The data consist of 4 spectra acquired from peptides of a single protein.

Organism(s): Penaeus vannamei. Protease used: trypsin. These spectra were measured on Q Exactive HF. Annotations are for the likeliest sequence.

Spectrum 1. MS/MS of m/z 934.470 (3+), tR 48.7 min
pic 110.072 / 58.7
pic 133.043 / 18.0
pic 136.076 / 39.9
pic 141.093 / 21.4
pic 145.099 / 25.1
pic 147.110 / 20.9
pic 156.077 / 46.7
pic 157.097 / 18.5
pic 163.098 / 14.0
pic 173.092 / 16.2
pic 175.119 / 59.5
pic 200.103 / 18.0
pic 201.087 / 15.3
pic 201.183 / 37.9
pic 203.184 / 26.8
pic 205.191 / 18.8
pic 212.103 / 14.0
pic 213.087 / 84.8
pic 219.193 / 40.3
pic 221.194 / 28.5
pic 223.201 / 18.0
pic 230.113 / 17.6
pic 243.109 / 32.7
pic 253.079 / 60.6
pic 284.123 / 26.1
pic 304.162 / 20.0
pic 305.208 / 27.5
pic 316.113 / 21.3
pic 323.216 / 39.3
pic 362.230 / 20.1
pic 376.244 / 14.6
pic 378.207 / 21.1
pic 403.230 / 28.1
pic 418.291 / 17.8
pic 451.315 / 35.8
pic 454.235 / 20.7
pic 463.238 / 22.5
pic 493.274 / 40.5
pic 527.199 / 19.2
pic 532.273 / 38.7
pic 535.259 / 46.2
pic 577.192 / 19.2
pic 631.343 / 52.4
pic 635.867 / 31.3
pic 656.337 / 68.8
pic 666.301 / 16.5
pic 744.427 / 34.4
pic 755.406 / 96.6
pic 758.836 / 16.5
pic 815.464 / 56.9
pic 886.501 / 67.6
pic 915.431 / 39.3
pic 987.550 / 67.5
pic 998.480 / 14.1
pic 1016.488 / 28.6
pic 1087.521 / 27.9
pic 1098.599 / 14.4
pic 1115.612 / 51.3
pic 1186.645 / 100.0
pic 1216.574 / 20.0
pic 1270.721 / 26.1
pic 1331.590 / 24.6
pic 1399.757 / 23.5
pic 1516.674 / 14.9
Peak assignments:
ion	m/z
y1 +R	175.119
y2 +E	304.162
y3 +V	403.230
y4 +E	532.273
y5 +V	631.343
y6 +I	744.427
y7 +A	815.464
y8 +A	886.501
y9 +T	987.550
y10 +Q	1115.612
y11 +A	1186.645
y14 +GGV	1399.757
b2 +[+304.2054]-GM	493.274
b3 +Y	656.337
b4 +V	755.406
b5 +C[+57.0215]	915.431
b6 +T	1016.488
b7 +A	1087.521
b8 +E	1216.574
b9 +N[+0.9840]	1331.590
b12 +AGG	1516.674
b6-H2O	998.480
internal-GV	157.097
internal-TA	173.092
internal-AQ	200.103
internal-AE	201.087
internal-QT-H2O	212.103
internal-QT	230.113
internal-AEN[+0.9840]	316.113
Imm-C(cam)	133.043
Imm-Y	136.076
Hits:
#1 [+304.2054]-GMYVC[+57.0215]TAEN[+0.9840]AGGVAQTAAIVEVER (confidence 0.98)

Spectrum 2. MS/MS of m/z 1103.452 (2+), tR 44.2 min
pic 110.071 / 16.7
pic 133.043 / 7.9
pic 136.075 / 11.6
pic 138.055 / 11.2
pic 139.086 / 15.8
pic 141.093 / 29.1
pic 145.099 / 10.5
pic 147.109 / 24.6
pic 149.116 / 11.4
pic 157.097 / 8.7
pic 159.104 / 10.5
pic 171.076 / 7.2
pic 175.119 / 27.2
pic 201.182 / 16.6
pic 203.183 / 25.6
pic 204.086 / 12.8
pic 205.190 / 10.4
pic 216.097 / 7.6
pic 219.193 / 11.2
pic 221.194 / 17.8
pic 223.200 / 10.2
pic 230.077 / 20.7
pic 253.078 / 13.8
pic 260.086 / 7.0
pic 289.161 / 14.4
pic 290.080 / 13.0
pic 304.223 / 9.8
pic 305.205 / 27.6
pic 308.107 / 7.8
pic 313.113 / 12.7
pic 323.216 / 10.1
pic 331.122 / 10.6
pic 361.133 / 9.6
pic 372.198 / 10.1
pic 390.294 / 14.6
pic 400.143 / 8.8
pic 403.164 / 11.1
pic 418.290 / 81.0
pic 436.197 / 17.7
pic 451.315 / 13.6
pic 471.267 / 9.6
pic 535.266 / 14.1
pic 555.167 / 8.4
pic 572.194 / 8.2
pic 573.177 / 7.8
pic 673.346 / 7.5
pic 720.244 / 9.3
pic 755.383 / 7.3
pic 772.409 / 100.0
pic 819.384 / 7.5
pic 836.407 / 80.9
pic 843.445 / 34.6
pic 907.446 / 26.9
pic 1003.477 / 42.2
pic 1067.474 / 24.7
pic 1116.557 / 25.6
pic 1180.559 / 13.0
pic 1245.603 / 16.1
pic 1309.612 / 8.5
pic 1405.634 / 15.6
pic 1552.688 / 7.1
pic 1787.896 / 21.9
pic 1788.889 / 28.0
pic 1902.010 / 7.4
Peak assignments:
ion	m/z
y1 +R	175.119
y2 +N	289.161
y3 +M[+15.9949]	436.197
y4 +V	535.266
y7 +PGF	836.407
y8 +A	907.446
y9 +C[+57.0215]	1067.474
y10 +L	1180.559
y11 +E	1309.612
b2 +DN	230.077
b3 +T	331.122
y3-CH4SO	372.198
y4-CH4SO	471.267
y7-CH4SO	772.409
y7-NH3	819.384
y8-CH4SO	843.445
y9-CH4SO	1003.477
y10-CH4SO	1116.557
y11-CH4SO	1245.603
y12-CH4SO	1405.634
b3-H2O	313.113
b4-H2O	400.143
b6-H2O	572.194
b6-NH3	573.177
b7-NH3	720.244
internal-SGD	260.086
internal-TSGD	361.133
internal-C[+57.0215]EL	403.164
Imm-C(cam)	133.043
Hits:
#1 DNTSGDFC[+57.0215]ELC[+57.0215]APGFVM[+15.9949]NR (confidence 0.98)

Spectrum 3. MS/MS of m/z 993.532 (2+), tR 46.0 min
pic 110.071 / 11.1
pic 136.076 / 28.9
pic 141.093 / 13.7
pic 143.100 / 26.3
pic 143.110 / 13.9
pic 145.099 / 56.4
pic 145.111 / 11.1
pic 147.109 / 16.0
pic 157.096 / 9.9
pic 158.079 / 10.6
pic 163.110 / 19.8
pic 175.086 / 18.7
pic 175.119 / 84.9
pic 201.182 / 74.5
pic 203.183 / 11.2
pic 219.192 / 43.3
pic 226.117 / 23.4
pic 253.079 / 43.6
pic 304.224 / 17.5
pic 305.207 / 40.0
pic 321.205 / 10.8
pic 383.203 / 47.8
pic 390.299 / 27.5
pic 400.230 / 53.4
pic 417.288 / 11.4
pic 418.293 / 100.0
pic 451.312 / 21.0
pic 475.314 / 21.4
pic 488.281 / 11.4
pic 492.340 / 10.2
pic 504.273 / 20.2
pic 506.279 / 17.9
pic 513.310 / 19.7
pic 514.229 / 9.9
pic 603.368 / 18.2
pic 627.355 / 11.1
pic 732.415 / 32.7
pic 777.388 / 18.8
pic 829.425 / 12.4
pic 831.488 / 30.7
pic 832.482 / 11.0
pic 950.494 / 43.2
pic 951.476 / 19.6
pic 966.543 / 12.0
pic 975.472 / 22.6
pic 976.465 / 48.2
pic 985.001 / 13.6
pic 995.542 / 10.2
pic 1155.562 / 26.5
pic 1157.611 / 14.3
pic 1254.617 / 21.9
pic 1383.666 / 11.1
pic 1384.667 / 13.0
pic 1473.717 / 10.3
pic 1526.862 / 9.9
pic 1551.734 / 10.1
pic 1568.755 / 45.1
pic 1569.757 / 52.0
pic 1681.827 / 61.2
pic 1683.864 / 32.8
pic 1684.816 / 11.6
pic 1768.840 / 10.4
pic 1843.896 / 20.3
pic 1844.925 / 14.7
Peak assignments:
ion	m/z
y1 +R	175.119
y3 +PQ	400.230
y4 +L	513.310
y5 +N	627.355
y6 +W[+15.9949]	829.425
y8 +YY	1155.562
y9 +V	1254.617
y10 +E	1383.666
y12 +GQ	1568.755
b1 +[+304.2054]-L	418.293
b2 +G	475.314
b3 +Q	603.368
b4 +E	732.415
b5 +V	831.488
b7 +YY	1157.611
b9 +W[+15.9949]N	1473.717
b11 +LP	1683.864
y3-NH3	383.203
y7-NH3	975.472
y12-NH3	1551.734
a1	390.299
prec-NH3 2+	985.001
internal-PQ	226.117
Imm-Y	136.076
y10 iso1	1384.667
y12 iso1	1569.757
Hits:
#1 [+304.2054]-LGQEVYYW[+15.9949]NLPQR (confidence 0.90)

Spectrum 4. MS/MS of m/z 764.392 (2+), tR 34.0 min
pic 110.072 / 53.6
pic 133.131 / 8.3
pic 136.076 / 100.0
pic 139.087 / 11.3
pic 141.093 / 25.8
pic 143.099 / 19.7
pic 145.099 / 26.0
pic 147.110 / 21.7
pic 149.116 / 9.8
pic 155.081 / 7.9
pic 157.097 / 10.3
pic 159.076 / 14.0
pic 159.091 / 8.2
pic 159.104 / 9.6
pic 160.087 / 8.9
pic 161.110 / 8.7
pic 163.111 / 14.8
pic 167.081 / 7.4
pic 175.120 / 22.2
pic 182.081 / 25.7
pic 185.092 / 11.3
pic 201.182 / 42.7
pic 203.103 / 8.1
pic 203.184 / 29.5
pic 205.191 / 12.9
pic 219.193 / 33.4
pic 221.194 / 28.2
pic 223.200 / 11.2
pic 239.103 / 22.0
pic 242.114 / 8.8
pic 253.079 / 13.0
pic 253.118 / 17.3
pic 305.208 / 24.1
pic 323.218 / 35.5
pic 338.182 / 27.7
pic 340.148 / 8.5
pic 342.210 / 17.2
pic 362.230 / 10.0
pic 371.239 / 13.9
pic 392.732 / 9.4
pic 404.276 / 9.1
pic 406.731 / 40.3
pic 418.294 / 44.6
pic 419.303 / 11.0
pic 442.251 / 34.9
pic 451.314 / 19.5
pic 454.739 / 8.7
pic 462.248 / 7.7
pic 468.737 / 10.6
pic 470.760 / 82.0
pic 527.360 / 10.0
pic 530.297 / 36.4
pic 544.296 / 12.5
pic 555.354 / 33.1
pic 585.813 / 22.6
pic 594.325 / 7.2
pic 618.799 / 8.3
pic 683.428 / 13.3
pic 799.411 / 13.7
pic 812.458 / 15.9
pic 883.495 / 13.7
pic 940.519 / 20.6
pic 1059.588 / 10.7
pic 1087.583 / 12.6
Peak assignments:
ion	m/z
y1 +Y	182.081
y2 +G	239.103
y3 +T	340.148
b1 +[+304.2054]-I	418.294
b2 +H	555.354
b4 +QE	812.458
b5 +A	883.495
b5 2+	442.251
b6 +G	940.519
b6 2+	470.760
b7 +F	1087.583
b7 2+	544.296
b6-NH3 2+	462.248
b8-H2O 2+	585.813
a2	527.360
a7	1059.588
internal-TG	159.076
internal-TT-H2O	185.092
internal-TT	203.103
Imm-H	110.072
Imm-Y	136.076
Hits:
#1 [+304.2054]-IHQEAGFTTGY (confidence 0.99)

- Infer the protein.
  Putative basement membrane-specific heparan sulfate proteoglycan core protein isoform X11 (C7M84_005268, A0A3R7SUV3).